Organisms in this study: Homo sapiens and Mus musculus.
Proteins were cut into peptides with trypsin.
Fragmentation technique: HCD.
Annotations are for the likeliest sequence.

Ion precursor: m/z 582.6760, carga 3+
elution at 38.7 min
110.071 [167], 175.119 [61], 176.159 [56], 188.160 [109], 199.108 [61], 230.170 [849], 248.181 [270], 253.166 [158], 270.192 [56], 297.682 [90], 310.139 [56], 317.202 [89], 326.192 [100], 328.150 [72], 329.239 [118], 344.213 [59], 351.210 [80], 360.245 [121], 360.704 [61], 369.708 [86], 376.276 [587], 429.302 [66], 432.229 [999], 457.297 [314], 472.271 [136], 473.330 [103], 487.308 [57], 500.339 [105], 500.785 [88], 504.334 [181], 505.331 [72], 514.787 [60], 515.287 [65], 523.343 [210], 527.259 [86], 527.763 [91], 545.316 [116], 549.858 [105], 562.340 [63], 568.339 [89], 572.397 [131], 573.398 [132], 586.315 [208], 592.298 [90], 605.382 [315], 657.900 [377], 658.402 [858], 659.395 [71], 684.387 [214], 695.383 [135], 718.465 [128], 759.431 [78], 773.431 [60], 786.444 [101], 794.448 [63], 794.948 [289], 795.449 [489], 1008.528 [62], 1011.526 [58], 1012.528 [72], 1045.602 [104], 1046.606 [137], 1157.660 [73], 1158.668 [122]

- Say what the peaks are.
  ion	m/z
y1	376.276
y2	504.334
y3	605.382
y4	718.465
y7	1045.602
y9²⁺	657.900
b1	317.202
b2	432.229
b3	545.316
b4²⁺	351.210
b7²⁺	514.787
y2-NH3	487.308
b4-NH3	684.387
b7-NH3	1011.526
PTE-H2O internal	310.139
PTE internal	328.150
tag ion	230.170
b7²⁺ M+1	515.287
b7-NH3 M+1	1012.528
y7 M+1	1046.606

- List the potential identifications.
  1. (tmt)-SDIRPTEITQK(tmt) (firm)

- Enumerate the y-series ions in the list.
  y1, y2, y3, y4, y7 and y9.

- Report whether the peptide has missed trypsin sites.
  No site was missed.

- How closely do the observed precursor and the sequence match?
  The computed m/z is 582.6769; the error is therefore -1.6 ppm.